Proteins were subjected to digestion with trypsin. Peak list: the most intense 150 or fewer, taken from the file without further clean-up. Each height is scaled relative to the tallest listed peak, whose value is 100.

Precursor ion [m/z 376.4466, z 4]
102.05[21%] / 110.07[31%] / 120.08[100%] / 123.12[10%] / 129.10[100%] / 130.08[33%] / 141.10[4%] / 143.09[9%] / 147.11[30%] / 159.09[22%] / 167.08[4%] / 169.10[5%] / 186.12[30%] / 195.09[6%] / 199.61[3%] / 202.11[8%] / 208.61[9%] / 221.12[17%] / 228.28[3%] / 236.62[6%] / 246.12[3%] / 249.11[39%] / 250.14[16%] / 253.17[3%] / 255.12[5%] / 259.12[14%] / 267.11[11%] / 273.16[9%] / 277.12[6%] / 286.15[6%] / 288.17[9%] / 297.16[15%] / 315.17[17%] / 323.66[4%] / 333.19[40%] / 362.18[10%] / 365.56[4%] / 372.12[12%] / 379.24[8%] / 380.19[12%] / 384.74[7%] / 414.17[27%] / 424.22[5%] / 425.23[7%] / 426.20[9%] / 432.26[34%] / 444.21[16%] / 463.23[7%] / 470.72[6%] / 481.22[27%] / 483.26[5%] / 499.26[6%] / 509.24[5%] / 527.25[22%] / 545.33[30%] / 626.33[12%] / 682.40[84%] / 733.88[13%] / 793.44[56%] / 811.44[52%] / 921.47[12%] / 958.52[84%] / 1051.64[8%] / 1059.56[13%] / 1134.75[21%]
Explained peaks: Imm-E (102.05); Imm-H (110.07); Imm-F (120.08); y1+ (147.11); Imm-W (159.09); b2-NH3+ (169.10); b2+ (186.12); int(EH) (267.11); int(FE) (277.12); int(VW) (286.15); b3-H2O+ (297.16); b3+ (315.17); y2+ (333.19); int(EHI-H2O) (362.18); int(EHI) (380.19); b4-H2O+ (426.20); y3+ (432.26); b4+ (444.21); b8-H2O++ (470.72); b5-H2O+ (527.25); y5+ (682.40); y6-H2O+ (793.44); y6+ (811.44); y7+ (958.52); y8+ (1059.56)
Leading candidate: GKEETFEHIVWK (0.99)
Bonds covered: 9 of 11
Order not shown by the fragments: G1-K2, H8-I9